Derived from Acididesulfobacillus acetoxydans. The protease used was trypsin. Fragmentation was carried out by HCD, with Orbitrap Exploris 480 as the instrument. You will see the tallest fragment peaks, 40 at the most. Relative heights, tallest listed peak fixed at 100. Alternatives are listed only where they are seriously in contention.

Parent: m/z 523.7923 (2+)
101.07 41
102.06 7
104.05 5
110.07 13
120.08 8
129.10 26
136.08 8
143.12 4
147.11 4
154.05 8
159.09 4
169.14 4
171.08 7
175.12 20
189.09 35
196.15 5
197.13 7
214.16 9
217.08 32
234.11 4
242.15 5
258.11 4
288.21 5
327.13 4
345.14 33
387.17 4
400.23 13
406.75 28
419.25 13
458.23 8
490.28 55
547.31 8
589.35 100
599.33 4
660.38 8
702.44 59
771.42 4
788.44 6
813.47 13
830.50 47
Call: SEQIVAMLR (99%)
Modified residues: none
Chemical formula: C44H79N13O14S
Explained intensity: 74%
Cleavages seen: 7 of 8
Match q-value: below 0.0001
Protein match: Dihydroprymidine dehydrogenase domain II, 4Fe-4S cluster (DEACI_4127, A0A8S0WRH5)
Order taken from the database: S1-E2
Annotation: y1 = 175.12, y2 = 288.21, y3 = 419.25, y4 = 490.28, y5 = 589.35, y6 = 702.44, y7 = 830.50, b2 = 217.08, b3 = 345.14, b4 = 458.23, y7-NH3 = 813.47, b3-H2O = 327.13, a2 = 189.09, int. QI-CO = 214.16, int. QI = 242.15, int. EQ = 258.11, Q immonium = 101.07, E immonium = 102.06, M immonium = 104.05